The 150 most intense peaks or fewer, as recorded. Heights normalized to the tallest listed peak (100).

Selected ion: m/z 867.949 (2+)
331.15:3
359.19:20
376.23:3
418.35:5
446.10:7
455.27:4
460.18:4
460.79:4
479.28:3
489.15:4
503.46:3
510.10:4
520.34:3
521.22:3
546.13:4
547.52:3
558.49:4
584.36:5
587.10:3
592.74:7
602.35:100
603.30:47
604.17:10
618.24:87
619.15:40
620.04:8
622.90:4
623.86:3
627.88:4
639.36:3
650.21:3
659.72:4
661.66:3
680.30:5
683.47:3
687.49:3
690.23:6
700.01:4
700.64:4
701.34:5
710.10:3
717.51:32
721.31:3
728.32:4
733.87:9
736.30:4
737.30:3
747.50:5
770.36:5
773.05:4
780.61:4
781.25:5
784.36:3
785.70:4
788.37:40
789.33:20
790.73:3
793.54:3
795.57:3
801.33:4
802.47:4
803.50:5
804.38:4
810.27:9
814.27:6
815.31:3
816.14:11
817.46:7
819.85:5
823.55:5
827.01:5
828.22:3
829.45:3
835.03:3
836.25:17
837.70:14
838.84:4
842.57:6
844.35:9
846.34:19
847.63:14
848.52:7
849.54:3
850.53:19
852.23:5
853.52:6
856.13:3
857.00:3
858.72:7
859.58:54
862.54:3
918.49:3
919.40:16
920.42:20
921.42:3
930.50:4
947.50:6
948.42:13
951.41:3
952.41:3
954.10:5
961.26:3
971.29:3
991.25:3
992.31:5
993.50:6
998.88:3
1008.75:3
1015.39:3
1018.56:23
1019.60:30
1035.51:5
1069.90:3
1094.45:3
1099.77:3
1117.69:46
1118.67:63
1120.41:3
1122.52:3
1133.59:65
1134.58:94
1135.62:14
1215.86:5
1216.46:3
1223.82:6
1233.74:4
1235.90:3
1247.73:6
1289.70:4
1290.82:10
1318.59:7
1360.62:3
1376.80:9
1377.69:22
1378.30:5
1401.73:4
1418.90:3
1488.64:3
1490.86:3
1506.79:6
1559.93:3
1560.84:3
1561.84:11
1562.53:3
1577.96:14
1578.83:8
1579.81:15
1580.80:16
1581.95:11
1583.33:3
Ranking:
- [TMT6plex]-ESGDVAMVDLATAAR (99%)
Matched intensity: 38%; Cleavages seen: 8 of 14; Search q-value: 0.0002; Source protein: Transcription elongation factor SPT5 (PAPYR_9632, A0ABQ8U7U9); Position in protein: 1115-1129; Protein's organism: Paratrimastix pyriformis; Order not shown by the fragments: S2-D4, V5-A6, A11-A14
What each peak is:
602.35  y6
618.24  b4
1133.59  b9
603.30  y6 M+1
1117.69  y11
619.15  b4 M+1
788.37  b6
717.51  y7
1018.56  y10 or b8
359.19  b1
789.33  b6 M+1
919.40  b7
1376.80  y14
947.50  y9
770.36  b6-H2O
584.36  y6-H2O
489.15  y5
930.50  y9-NH3
1560.84  b14
331.15  a1

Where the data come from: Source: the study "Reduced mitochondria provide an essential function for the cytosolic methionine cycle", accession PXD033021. Sample origin: Paratrimastix pyriformis. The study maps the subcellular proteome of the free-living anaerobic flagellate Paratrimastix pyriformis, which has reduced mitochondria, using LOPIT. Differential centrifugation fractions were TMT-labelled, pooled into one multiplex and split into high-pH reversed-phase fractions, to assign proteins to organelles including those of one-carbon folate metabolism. The sample: material: cells; tmt channels: differential centrifugation subcellular fractions (LOPIT). The peptides result from digestion with trypsin. Note that the data were acquired on Orbitrap Fusion with CID fragmentation. Low-resolution MS/MS; allow 0.5 m/z on fragment masses.